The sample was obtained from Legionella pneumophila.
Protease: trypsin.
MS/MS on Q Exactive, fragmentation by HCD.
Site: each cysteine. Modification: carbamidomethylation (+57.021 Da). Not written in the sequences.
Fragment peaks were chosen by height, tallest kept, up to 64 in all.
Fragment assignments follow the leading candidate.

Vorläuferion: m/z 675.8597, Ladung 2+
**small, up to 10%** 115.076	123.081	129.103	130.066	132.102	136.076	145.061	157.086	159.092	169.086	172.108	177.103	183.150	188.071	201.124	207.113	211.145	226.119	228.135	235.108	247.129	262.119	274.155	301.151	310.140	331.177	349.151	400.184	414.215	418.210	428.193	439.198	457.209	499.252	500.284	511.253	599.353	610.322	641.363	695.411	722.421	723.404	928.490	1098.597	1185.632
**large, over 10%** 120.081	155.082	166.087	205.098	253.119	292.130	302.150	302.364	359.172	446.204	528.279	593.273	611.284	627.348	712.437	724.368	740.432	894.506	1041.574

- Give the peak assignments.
    166.087 y(1) +F
  253.119 y(2) +S
  310.140 y(3) +G
  457.209 y(4) +F
  611.284 y(6) +PG
  724.368 y(7) +I
  301.151 b(3) +KGD
  528.279 b(5) +QV
  627.348 b(6) +V
  740.432 b(7) +I
  894.506 b(9) +PG
  1041.574 b(10) +F
  1098.597 b(11) +G
  1185.632 b(12) +S
  235.108 y(2)-H2O
  292.130 y(3)-H2O
  439.198 y(4)-H2O
  593.273 y(6)-H2O
  511.253 b(5)-NH3
  610.322 b(6)-NH3
  722.421 b(7)-H2O
  723.404 b(7)-NH3
  500.284 a(5)
  599.353 a(6)
  712.437 a(7)
  145.061 internal-GS
  155.082 internal-PG
  177.103 internal-GF-CO
  183.150 internal-IP-CO
  205.098 internal-GF
  211.145 internal-IP
  228.135 internal-QV
  262.119 internal-GFG
  302.150 internal-PGF
  349.151 internal-GFGS
  359.172 internal-PGFG
  400.184 internal-GDQV
  446.204 internal-PGFGS
  120.081 imm(F)

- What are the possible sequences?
  1. KGDQVVIPGFGSF: confident

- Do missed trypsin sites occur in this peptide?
  The missed-cleavage count is 1, with no cut after K1.

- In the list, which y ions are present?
  y1, y2, y3, y4, y6 and y7.

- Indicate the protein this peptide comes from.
  HU family DNA-binding protein (C3928_09350, A0A131NB36), residues 46 to 58 (other genes whose proteins hold it: 2).